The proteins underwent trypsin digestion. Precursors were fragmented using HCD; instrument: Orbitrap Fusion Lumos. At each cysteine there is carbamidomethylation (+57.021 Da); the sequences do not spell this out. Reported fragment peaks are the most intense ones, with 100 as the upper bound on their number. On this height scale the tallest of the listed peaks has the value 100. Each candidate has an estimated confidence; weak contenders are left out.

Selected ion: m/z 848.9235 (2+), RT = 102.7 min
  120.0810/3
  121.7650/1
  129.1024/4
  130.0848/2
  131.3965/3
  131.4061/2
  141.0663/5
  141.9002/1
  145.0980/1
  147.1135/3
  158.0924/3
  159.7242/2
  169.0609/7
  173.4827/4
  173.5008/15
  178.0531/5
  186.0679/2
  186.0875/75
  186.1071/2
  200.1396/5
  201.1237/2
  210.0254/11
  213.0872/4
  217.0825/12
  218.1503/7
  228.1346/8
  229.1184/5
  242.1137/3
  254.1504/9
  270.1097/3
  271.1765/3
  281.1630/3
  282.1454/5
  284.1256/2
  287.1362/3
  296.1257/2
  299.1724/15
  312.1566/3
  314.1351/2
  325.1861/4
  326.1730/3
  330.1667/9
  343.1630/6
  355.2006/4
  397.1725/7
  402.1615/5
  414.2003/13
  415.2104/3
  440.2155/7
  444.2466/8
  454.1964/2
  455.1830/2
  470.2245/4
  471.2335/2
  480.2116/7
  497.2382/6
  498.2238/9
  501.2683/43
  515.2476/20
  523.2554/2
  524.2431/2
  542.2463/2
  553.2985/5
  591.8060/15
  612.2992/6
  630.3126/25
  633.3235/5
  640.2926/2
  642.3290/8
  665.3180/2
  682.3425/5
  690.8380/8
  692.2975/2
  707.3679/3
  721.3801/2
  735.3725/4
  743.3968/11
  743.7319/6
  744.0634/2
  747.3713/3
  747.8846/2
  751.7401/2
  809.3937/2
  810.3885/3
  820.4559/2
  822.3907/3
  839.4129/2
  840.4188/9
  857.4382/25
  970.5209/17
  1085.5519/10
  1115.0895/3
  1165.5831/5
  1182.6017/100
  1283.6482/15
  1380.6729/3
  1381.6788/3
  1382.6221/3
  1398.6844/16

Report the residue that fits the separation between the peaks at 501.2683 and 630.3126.
The separation is 129.0443, consistent with glutamate (E) at residue mass 129.0426.

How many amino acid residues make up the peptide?
Number of residues: 16.

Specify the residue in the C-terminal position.
Lysine, i.e. K.

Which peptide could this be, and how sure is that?
ANLDTPDINIEGPEAK
Confidence in the match: 99%
Lower-ranked matches: none close

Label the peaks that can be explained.
129.1024: y_1-H2O | 130.0848: y_1-NH3 | 147.1135: y_1 | 158.0924: a_2 | 169.0609: b_2-NH3 | 186.0875: b_2 | 200.1396: y_2-H2O | 201.1237: y_2-NH3 | 213.0872: internal-PD | 217.0825: internal-DT | 218.1503: y_2 | 228.1346: internal-NL | 229.1184: internal-LD | 271.1765: a_3 | 281.1630: b_3-H2O | 282.1454: b_3-NH3 | 284.1256: internal-EGP | 296.1257: internal-DTP-H2O | 299.1724: b_3 | 314.1351: internal-DTP | 326.1730: internal-PDI | 330.1667: y_3-NH3 | 343.1630: internal-NLD | 397.1725: b_4-NH3 | 414.2003: b_4 | 440.2155: internal-PDIN | 444.2466: y_4 | 497.2382: b_5-H2O | 498.2238: b_5-NH3 | 501.2683: y_5 | 515.2476: b_5 | 553.2985: internal-PDINI | 591.8060: y_11^2 | 612.2992: b_6 | 630.3126: y_6 | 633.3235: y_12-H2O^2 | 642.3290: y_12^2 | 682.3425: internal-PDINIE | 690.8380: y_13-H2O^2 | 743.3968: y_7 | 840.4188: b_8 | 857.4382: y_8 | 970.5209: y_9 | 1085.5519: y_10 | 1165.5831: y_11-NH3 | 1182.6017: y_11 | 1283.6482: y_12 | 1380.6729: y_13-H2O | 1381.6788: y_13-H2O isotope | 1398.6844: y_13

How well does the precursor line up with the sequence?
The calculated m/z is 848.9230, so the error is +0.5 ppm.